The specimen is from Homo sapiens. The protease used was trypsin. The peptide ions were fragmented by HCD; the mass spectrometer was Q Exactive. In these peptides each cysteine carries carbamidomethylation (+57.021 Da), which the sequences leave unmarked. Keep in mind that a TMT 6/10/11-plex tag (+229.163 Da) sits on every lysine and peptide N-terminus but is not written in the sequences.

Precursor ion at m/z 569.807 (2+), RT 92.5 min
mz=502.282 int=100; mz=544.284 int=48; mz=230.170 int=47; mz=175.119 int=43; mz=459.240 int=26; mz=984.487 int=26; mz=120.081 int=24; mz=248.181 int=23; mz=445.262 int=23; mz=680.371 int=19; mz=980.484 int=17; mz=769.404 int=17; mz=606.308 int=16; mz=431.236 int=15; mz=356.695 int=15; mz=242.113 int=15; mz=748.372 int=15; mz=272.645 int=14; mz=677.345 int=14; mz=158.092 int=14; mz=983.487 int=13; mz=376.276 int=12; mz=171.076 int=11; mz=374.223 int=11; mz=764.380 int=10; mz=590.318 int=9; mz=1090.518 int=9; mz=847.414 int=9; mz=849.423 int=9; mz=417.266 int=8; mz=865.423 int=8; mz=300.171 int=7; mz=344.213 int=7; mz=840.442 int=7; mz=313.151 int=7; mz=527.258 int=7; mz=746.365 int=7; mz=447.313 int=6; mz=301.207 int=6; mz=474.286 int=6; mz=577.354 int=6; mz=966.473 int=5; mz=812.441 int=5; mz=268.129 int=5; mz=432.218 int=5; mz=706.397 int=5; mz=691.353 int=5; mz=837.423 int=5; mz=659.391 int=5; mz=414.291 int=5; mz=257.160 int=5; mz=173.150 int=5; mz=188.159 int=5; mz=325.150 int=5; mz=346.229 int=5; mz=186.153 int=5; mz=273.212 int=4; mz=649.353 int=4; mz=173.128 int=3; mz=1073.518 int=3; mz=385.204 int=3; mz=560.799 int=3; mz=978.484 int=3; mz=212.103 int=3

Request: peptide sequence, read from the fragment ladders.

Precursor m/z 569.807 at 2+ works out to 1137.599 Da neutral mass.

b ions: N-terminus first, starting mass one proton (1.007):
b1 344.213: +343.206 = N with the terminal +229.16
b2 459.240: +115.027 = D
b3 606.308: +147.068 = F
b4 677.345: +71.037 = A
b5 764.380: +87.035 = S
b6 865.423: +101.043 = T
Interval from the last b ion to the full peptide (MH+ less H2O): 255.17 = a mass that would fit R + V

From these steps alone: NDFAST<255.17>.

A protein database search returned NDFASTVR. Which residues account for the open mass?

VR weighs 255.170, for the gap of 255.17.
Whole peptide: calculated 1137.598 Da, measured 1137.599.

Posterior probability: 0.99
Marked peaks:
- 175.119: y1 +R
- 680.371: y6
- 344.213: b1 +N
- 459.240: b2 +D
- 606.308: b3 +F
- 677.345: b4 +A
- 764.380: b5 +S
- 865.423: b6 +T
- 158.092: y1-NH3
- 257.160: y2-NH3
- 746.365: b5-H2O
- 847.414: b6-H2O
- 649.353: a4
- 560.799: p-H2O^2
- 120.081: immonium F
- 230.170: intact tag